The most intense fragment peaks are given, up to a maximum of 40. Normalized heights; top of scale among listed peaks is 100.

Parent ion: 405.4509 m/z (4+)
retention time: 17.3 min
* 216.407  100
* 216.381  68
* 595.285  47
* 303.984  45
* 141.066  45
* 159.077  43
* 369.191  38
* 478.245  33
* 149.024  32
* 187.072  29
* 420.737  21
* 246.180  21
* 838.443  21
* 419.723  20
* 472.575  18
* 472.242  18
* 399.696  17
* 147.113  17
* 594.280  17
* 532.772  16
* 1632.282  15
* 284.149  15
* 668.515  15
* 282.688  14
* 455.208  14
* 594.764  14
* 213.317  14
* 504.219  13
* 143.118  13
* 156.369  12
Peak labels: 595.285 (internal PRDPE); 159.077 (a2); 369.191 (internal PRD); 478.245 (y12+++); 187.072 (b2); 246.180 (y2); 838.443 (y7); 419.723 (y7++); 147.113 (y1); 532.772 (y9++)
Best hit: GEPRDPEPTHQEVK
ID confidence: 90%
Elemental formula: C68H107N21O25
Precursor error: -0.1 ppm
Explained intensity: 35%
Bonds covered: 5 of 13
Organism: Bos taurus
Observed mass: 1617.774 Da

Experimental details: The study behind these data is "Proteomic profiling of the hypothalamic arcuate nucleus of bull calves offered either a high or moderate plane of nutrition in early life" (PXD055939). The biological material was derived from Bos taurus. Experimental condition: material: hypothalamic arcuate nucleus. Enzyme: trypsin. The instrument was Q Exactive HF, and the fragmentation method was HCD.